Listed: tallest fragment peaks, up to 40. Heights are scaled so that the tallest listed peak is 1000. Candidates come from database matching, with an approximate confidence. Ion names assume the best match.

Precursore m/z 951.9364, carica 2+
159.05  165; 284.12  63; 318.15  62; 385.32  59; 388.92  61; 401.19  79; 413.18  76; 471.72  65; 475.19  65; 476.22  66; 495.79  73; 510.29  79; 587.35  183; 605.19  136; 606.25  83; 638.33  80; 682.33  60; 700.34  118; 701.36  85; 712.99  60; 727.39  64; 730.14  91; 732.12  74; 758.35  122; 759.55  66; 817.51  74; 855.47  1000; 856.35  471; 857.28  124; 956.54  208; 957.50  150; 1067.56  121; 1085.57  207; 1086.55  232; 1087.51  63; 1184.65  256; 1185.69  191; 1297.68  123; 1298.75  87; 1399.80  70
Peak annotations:
y4: 475.19
y7 +PGE: 758.35
y8 +P: 855.47
y9 +T: 956.54
y10 +E: 1085.57
y11 +V: 1184.65
y12 +L: 1297.68
b3 +DSD: 318.15
b5 +WT: 605.19
b7 +LV: 817.51
y10-H2O: 1067.56
b6-H2O: 700.34
a4: 476.22
a13: 1399.80
y5-NH3 or b5-H2O: 587.35
immonium W: 159.05
y7 isotope: 759.55
y8 isotope: 856.35
y9 isotope: 957.50
y11 isotope: 1185.69
y12 isotope: 1298.75
Match: DSDWTLVETPPGEEQAK at M+1
Reliability: more likely than not
Neutral mass: 1901.858 Da (M+1 peak)

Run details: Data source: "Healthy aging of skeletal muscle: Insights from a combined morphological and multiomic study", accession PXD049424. organism=Homo sapiens. Cryosections lysed in SDS buffer with sonication, reduced (TCEP), alkylated (IAA), S-Trap trypsin digestion; nano-LC C18 120 min gradient, DIA acquisition on Orbitrap with iRT standards; MaxQuant library-based LFQ. Sample details: material: skeletal muscle biopsy; clinical group: healthy (no neuromuscular disorder); extract: whole tissue protein lysate, tryptic digest. The peptides result from digestion with trypsin. Which instrument and fragmentation? Orbitrap Fusion Lumos and HCD. Fragment tolerance: 0.5 m/z.